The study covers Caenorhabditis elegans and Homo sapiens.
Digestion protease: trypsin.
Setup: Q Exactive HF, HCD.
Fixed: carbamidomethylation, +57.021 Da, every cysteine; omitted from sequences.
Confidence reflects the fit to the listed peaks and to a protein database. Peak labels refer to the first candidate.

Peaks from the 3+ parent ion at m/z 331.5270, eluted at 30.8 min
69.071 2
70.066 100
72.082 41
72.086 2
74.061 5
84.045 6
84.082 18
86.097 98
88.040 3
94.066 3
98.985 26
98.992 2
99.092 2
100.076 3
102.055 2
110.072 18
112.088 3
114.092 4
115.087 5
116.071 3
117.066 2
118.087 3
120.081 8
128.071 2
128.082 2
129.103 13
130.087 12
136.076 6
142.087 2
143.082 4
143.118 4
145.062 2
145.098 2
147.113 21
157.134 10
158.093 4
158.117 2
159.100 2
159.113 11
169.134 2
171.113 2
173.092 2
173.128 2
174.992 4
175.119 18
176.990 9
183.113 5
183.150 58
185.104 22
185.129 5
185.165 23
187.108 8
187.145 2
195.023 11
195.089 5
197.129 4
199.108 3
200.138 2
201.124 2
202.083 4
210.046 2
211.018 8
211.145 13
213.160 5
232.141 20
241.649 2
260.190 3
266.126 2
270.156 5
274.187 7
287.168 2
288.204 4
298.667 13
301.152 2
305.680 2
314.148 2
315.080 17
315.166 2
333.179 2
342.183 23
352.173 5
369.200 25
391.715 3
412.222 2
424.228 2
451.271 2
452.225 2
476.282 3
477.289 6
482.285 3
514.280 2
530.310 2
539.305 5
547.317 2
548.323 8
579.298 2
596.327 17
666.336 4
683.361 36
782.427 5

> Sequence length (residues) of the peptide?
Length: 10 residues.

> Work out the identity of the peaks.
70.07 = immonium P, 86.10 = immonium L/I, 183.15 = a2, 72.08 = immonium V, 683.36 = y7, 369.20 = y3, 342.18 = y7²⁺, 185.17 = int(IV-CO), 185.10 = y3²⁺, 232.14 = y2, 175.12 = y1, 110.07 = immonium H, 596.33 = y6, 298.67 = y6²⁺, 211.15 = b2, 159.11 = int(VS-CO), 187.11 = int(VS), 213.16 = int(IV), 782.43 = y8, 195.09 = int(HG), 352.17 = y3-NH3, 539.31 = y5, 270.16 = y5²⁺, 666.34 = y7-NH3, 202.08 = int(SGG), 143.12 = int(GI-CO), 158.09 = y1-NH3, 112.09 = immonium R-NH3, 482.29 = y4, 391.72 = y8²⁺, 145.06 = int(SG), 315.17 = int(SGGI), 333.18 = y7-H2O²⁺, 241.65 = y4²⁺, 171.11 = int(GI), 301.15 = int(VSGG), 117.07 = int(SG-CO), 579.30 = y6-NH3

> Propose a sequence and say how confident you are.
PIVSGGIHGR
How sure: very high

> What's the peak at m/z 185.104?
m/z 185.104 is assigned as y3²⁺, that is, the last 3 residues (HGR), charge 2+.

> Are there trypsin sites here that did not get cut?
Missed cleavages: none.

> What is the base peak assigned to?
m/z 70.066 represents immonium P, namely the immonium ion of proline.